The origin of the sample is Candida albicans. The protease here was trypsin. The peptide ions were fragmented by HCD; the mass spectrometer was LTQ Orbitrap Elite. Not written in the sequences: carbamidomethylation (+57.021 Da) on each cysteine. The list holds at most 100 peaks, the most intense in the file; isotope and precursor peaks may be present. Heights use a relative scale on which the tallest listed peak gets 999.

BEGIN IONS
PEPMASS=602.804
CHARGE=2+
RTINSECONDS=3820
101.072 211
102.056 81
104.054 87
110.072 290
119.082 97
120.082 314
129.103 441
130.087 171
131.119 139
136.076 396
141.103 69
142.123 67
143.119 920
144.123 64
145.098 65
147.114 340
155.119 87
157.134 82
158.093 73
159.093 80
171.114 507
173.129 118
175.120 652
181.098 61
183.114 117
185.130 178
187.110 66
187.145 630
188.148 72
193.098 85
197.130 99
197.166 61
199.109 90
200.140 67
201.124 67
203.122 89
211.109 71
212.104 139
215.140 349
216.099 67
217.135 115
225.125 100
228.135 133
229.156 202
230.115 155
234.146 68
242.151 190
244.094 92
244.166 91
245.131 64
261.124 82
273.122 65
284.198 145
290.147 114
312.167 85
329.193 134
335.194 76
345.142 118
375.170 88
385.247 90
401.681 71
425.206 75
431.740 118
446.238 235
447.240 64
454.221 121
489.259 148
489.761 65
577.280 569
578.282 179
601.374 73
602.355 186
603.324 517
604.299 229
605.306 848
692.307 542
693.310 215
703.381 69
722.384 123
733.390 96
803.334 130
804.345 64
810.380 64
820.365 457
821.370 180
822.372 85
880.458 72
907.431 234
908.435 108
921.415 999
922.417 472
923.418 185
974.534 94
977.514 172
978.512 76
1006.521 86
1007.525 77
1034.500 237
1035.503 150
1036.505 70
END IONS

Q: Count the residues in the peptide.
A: The peptide has 11 residues.

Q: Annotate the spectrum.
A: 175.120 y1 +R, 290.147 y2 +D, 446.238 y4 +GV, 577.280 y5 +M, 692.307 y6 +D, 820.365 y7 +Q, 921.415 y8 +T, 1034.500 y9 +I, 171.114 b2 +GI, 284.198 b3 +I, 385.247 b4 +T, 158.093 y1-NH3, 273.122 y2-NH3, 803.334 y7-NH3, 401.681 y7-H2O^2, 143.119 a2, 345.142 internal TQD, 101.072 immonium Q, 104.054 immonium M, 144.123 a2 iso1, 447.240 y4 iso1, 578.282 y5 iso1, 693.310 y6 iso1, 821.370 y7 iso1, 822.372 y7 iso2, 922.417 y8 iso1, 923.418 y8 iso2, 1035.503 y9 iso1, 1036.505 y9 iso2

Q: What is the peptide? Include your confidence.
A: GIITQDMGVDR, probability 99%

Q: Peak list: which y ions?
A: y1, y2, y4, y5, y6, y7, y8 and y9.

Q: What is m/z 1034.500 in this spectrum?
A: At m/z 1034.500 the ion is y9, which denotes the last 9 residues (ITQDMGVDR), charge 1+.

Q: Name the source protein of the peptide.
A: Electron transfer flavoprotein-ubiquinone oxidoreductase (CAALFM_C501960CA, A0A1D8PNB3), residues 214 to 224.